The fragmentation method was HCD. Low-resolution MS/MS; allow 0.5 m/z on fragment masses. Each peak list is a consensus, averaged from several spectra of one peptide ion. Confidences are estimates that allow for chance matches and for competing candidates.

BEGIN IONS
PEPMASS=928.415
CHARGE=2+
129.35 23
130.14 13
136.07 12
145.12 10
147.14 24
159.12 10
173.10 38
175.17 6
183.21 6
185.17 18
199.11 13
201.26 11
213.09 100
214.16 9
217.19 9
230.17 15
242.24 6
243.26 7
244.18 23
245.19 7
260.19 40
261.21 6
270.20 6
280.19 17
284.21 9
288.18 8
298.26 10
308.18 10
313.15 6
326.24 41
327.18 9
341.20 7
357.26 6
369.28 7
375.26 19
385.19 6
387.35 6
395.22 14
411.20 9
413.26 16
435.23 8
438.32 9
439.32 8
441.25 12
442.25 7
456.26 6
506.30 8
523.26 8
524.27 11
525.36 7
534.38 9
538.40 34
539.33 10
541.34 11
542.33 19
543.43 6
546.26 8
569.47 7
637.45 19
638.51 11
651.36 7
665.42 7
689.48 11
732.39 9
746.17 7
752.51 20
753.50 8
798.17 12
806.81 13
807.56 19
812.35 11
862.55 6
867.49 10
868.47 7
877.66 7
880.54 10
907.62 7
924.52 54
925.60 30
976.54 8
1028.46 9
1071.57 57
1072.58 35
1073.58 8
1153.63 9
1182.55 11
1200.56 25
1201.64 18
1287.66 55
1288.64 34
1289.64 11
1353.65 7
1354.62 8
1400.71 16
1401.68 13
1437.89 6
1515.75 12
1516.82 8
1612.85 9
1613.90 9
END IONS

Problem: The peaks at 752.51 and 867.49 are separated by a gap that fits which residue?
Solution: Subtraction gives 114.98, which matches the residue mass of aspartate (D) (115.03).

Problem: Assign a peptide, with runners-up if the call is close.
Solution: DGAPDLSEFGDDVYDLK [99%]

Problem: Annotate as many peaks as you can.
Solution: 1071.57 is y9, 1287.66 is y11, 924.52 is y8, 260.19 is y2, 173.10 is b2, 1072.58 is y9 iso1, 1288.64 is y11 iso1, 538.40 is y4, 925.60 is y8 iso1, 1200.56 is y10, 147.14 is y1, 244.18 is b3, 752.51 is y6, 375.26 is y3, 637.45 is y5, 1201.64 is y10 iso1, 1400.71 is y12, 1401.68 is y12 iso1, 1515.75 is y13, 136.07 is imm(Y), 1182.55 is y10-H2O, 541.34 is a6, 539.33 is y4 iso1, 145.12 is a2, 867.49 is y7, 1613.90 is y14 iso1, 438.32 is b5-H2O, 1612.85 is y14, 753.50 is y6 iso1, 1516.82 is y13 iso1, 243.26 is y2-NH3, 569.47 is b6, 868.47 is y7 iso1, 341.20 is b4, 456.26 is b5, 242.24 is y2-H2O, 313.15 is a4, 357.26 is y3-H2O

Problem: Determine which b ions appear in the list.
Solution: b2, b3, b4, b5 and b6.

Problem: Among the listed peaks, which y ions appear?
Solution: y1, y2, y3, y4, y5, y6, y7, y8, y9, y10, y11, y12, y13 and y14.

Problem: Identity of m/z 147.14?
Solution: At m/z 147.14 the ion is y1, which denotes the last residue (K), charge 1+.